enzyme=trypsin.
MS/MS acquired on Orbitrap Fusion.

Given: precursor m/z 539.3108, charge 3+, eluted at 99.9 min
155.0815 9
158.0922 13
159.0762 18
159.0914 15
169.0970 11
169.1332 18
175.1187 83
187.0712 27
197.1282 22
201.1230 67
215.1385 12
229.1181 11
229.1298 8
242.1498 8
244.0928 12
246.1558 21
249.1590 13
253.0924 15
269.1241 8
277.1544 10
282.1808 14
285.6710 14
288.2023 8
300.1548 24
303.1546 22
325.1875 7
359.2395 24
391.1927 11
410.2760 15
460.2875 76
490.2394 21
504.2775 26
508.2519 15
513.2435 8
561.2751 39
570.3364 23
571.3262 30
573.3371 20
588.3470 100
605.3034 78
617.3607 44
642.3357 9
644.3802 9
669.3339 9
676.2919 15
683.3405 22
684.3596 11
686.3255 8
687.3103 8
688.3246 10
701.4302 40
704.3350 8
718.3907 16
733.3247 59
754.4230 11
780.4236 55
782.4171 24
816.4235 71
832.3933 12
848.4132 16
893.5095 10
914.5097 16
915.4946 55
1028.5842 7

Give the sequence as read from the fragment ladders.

Precursor m/z 539.3108 at 3+ works out to 1614.911 Da neutral mass.

Start at 19.018 (water plus a proton) and follow the y series from the C-terminus:
y1 175.1187: +156.1009 = R
y2 246.1558: +71.0371 = A
y3 359.2395: +113.0837 = L/I
y4 460.2875: +101.0480 = T
y5 588.3470: +128.0595 = Q
y6 701.4302: +113.0832 = L/I
What is left from the last y ion to MH+: 914.49 = an unread stretch

b ions: N-terminus first, starting mass one proton (1.007):
b ion 410.2760: +409.2687 = an unread stretch
b ion 573.3371: +163.0611 = Y
b ion 644.3802: +71.0431 = A
b ion 816.4235: +172.0433 = possibly D + G
b ion 915.4946: +99.0711 = V
b ion 1028.5842: +113.0896 = L/I

Putting the steps together: [gap 409.2687]YA[gap 172.0433]VLQTLAR. This is not a full sequence. Each L may be isoleucine.

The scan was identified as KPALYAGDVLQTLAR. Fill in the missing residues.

KPAL accounts for the 409.2687 gap (calc. 409.269).
GD accounts for the 172.0433 gap (calc. 172.048).
Total: 1614.909 Da calculated, 1614.911 Da from the precursor.

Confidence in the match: almost certain
Fragment assignments:
m/z 175.1187: y1+
m/z 246.1558: y2+
m/z 359.2395: y3+
m/z 460.2875: y4+
m/z 588.3470: y5+
m/z 701.4302: y6+
m/z 410.2760: b4+
m/z 573.3371: b5+
m/z 644.3802: b6+
m/z 816.4235: b8+
m/z 915.4946: b9+
m/z 1028.5842: b10+
m/z 158.0922: y1-NH3+
m/z 229.1298: y2-NH3+
m/z 570.3364: y5-H2O+
m/z 285.6710: y5-H2O++
m/z 197.1282: b4-NH3++
m/z 169.0970: internal PA
m/z 215.1385: internal TL
m/z 242.1498: internal LQ
m/z 244.0928: internal AGD
m/z 249.1590: internal LY-CO
m/z 277.1544: internal LY
m/z 282.1808: internal PAL
Likely also present: FLHDLGVVGDAWER/3 at m/z 538.61, with y3+ 490.2394, b4+ 513.2435, y4+ 561.2751, y6+ 733.3247, b7+ 782.4171, y7+ 832.3933